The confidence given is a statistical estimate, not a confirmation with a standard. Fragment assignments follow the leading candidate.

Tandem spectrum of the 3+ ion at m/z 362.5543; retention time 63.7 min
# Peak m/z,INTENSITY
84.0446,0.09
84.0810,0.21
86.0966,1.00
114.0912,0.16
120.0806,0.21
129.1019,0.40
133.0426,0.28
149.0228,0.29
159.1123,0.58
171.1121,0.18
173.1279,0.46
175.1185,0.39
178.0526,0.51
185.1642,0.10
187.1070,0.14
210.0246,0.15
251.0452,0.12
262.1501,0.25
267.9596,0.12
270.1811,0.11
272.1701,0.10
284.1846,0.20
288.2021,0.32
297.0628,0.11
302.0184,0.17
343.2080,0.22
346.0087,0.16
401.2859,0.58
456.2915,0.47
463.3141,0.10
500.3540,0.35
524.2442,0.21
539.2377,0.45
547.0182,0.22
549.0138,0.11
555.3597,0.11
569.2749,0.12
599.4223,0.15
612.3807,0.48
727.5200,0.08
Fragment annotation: 84.0810 -> imm(K-17); 86.0966 -> imm(L/I); 133.0426 -> a1; 175.1185 -> y1; 288.2021 -> y2; 401.2859 -> y3; 463.3141 -> y8(2+); 500.3540 -> y4; 569.2749 -> b5-17; 599.4223 -> y5; 727.5200 -> y6
Peptide call: C[Carbamidomethyl]PTKVVLLR
Confidence in the match: 99%
PTMs: carbamidomethylation on C1
Chemical formula: C48H88N14O12S
Precursor mass error: -1.5 ppm
Matched intensity: 34%
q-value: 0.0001
Precursor neutral mass: 1084.641 Da

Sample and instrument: Organisms in this study: Homo sapiens and Mus musculus. Proteins were proteolysed with trypsin. Measured on Q Exactive.